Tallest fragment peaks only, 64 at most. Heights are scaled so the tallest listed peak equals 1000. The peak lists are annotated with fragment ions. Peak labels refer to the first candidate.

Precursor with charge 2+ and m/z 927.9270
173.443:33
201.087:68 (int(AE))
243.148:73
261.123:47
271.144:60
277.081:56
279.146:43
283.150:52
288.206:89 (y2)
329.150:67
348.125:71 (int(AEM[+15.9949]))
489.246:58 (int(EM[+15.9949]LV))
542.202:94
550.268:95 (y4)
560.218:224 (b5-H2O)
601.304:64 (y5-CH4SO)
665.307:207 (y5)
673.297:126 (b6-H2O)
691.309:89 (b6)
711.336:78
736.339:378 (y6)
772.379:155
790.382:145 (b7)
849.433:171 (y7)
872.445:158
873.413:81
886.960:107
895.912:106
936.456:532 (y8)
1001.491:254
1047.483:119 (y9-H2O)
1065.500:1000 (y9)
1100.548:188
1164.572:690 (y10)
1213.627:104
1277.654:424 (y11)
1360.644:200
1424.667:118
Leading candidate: ETAEM[+15.9949]LVESLADM[+15.9949]DIR (confidence 99%)
Elemental formula: C75H127N19O31S2
Protein: Protein phosphatase 1 regulatory subunit 12B (Mbs, M9NEB2)
Protein positions: 256-271
Species: Drosophila melanogaster
Residues the ladder does not order: E1-M5, M13-D14, I15-R16

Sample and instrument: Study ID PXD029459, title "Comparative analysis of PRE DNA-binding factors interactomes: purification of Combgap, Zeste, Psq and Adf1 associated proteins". The sample comes from Drosophila melanogaster. Sample conditions: strain: S2 cells; material: nuclear extract; extract: immunoprecipitation eluate. The enzyme used for digestion was trypsin. MS instrument: Orbitrap Fusion Lumos.